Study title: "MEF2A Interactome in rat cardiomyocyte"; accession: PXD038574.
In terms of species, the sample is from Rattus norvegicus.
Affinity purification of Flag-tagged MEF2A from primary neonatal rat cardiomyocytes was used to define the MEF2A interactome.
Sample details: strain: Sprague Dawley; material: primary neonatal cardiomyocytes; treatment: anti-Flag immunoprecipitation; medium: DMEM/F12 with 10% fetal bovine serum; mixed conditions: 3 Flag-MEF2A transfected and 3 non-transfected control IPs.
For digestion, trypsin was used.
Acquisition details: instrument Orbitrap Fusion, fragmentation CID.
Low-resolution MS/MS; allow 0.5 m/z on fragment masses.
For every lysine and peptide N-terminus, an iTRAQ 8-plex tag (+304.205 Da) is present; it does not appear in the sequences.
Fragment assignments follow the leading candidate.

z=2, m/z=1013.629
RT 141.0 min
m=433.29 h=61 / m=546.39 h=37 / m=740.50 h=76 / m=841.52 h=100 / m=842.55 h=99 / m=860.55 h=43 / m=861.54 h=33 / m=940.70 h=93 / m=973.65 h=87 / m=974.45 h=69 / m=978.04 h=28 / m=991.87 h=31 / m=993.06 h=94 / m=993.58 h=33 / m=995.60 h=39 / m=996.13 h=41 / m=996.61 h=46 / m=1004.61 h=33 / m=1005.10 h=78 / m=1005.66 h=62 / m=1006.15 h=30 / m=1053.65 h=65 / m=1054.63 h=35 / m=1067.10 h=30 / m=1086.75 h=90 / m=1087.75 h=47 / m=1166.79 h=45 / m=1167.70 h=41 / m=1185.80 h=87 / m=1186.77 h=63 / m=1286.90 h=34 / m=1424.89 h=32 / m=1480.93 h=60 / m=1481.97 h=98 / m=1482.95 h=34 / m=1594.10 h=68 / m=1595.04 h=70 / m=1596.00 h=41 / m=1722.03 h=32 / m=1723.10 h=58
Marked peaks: y7 at 740.50 | y8 at 841.52 | y9 at 940.70 | y10 at 1053.65 | y11 at 1166.79 | y15 at 1480.93 | y16 at 1594.10 | b1 at 433.29 | b2 at 546.39 | b6 at 860.55 | b7 at 973.65 | b8 at 1086.75 | b9 at 1185.80 | b10 at 1286.90 | prec-H2O^2+ at 1004.61 | y10 iso1 at 1054.63 | b8 iso1 at 1087.75 | y11 iso1 at 1167.70 | b9 iso1 at 1186.77 | y16 iso1 at 1595.04
First choice: QLGSGLLLVTGPLALNR (90%)
Elemental formula: C84[13C]7H160N25[15N]O25
Monoisotopic mass: 2025.2253 Da
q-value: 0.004
Order not fixed by the main ion series: G3-L6, G11-R17